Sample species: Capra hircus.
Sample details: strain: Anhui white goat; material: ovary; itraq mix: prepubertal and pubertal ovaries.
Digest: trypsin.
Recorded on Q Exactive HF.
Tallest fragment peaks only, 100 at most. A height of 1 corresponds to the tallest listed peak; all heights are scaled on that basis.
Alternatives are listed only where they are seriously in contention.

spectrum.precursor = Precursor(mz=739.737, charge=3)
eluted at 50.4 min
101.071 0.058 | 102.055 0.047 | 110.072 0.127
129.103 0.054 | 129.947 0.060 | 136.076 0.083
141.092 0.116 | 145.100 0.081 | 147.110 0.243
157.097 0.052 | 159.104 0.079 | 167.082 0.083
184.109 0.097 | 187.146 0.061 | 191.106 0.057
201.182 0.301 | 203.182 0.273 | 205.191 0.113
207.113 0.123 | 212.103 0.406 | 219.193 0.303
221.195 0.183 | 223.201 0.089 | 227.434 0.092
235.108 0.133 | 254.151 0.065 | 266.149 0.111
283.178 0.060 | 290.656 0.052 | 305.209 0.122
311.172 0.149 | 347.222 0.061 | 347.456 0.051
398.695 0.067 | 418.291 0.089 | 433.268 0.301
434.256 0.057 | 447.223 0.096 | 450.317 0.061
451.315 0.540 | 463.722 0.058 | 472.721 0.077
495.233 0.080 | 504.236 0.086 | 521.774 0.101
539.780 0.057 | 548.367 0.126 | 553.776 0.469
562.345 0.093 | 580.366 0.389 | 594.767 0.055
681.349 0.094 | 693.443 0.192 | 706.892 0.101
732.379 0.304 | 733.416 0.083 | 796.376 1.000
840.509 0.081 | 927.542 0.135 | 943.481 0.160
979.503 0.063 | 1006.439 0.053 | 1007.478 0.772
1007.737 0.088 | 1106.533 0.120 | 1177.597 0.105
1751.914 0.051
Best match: [+304.2054]-QM[+15.9949]TDPNVALSFLEK[+304.2054]
Confidence: 99%
Other contenders: none
Formula: C84[13C]14H161N23[15N]2O30S | Calculated monoisotopic mass: 2216.1972 Da | Explained intensity: 44% | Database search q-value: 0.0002 | Order taken from the database: M2-T3, P5-N6, A8-L9
Assigned peaks: 101.071 is imm. Q; 102.055 is imm. E; 305.209 is whole tag; 311.172 is internal PNV; 347.222 is y(3)++; 433.268 is b(1); 451.315 is y(1); 562.345 is y(2)-H2O; 580.366 is y(2); 681.349 is b(3); 693.443 is y(3); 732.379 is b(4)-CH4SO; 796.376 is b(4); 840.509 is y(4); 927.542 is y(5); 1007.478 is b(6); 1106.533 is b(7)